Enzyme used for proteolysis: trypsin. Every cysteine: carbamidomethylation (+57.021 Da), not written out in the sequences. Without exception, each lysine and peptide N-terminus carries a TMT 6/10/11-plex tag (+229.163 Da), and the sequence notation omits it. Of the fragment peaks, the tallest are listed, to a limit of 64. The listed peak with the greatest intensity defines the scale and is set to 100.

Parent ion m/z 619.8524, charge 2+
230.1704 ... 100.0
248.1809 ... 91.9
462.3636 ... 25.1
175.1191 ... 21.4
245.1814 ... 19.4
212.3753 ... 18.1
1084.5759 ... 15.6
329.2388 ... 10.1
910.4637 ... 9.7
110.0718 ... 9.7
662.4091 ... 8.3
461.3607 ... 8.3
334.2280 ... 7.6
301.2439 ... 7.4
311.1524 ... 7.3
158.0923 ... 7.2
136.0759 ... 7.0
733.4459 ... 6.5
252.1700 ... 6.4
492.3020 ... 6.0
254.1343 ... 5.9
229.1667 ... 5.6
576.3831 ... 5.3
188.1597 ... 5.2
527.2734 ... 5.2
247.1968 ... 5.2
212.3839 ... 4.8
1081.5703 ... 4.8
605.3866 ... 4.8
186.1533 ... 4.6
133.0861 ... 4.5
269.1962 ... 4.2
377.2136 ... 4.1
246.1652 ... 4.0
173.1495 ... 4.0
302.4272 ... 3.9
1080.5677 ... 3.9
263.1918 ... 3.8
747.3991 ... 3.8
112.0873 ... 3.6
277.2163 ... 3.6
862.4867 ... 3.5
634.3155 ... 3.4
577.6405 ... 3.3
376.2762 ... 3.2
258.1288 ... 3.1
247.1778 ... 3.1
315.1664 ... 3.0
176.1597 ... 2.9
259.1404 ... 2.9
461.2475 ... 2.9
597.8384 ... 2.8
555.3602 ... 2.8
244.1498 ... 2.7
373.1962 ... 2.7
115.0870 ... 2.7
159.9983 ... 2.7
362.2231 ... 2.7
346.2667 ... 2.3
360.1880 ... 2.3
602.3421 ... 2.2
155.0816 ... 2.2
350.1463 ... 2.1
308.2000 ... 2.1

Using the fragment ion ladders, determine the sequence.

The precursor's neutral mass is 1237.690 Da, given m/z 619.8524 and charge 2+.

y ions: C-terminus first, starting mass water plus a proton (19.018):
y1 175.1191: +156.1013 = R
y3 377.2136: +202.0945 = a gap consistent with A + M, or T + T
y(n) 634.3155: +257.1019 = a gap consistent with A + W, or C(+57.02) + P, or E + Q
y(n) 747.3991: +113.0836 = L/I
y(n) 910.4637: +163.0646 = Y
Gap from the last y ion to MH+: 328.23 = V with the terminal +229.16

b-ion ladder, read starting at the N-terminus, from a single proton (1.007):
b1 329.2388: +328.2315 = V with the terminal +229.16
b2 492.3020: +163.0632 = Y
b3 605.3866: +113.0846 = L/I
b4 662.4091: +57.0225 = G
b5 733.4459: +71.0368 = A
b6 862.4867: +129.0408 = E
MH+ - H2O - last b ion: 358.20 = an open gap

The steps fix VYLGAE[202.0945 Da]R, where a mass stands for residues that they leave open. I and L are not distinguished.

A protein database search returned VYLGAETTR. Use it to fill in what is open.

Gap 202.0945 -> TT (202.095)
The peptide's calculated mass is 1237.687 Da.

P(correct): 99%
Fragment annotation: [(175.1191, "y1"), (377.2136, "y3"), (634.3155, "y6"), (747.3991, "y7"), (910.4637, "y8"), (329.2388, "b1"), (492.3020, "b2"), (605.3866, "b3"), (662.4091, "b4"), (733.4459, "b5"), (862.4867, "b6"), (158.0923, "y1-17"), (259.1404, "y2-17"), (360.1880, "y3-17"), (301.2439, "a1"), (112.0873, "imm. R-17"), (136.0759, "imm. Y"), (230.1704, "tag ion")]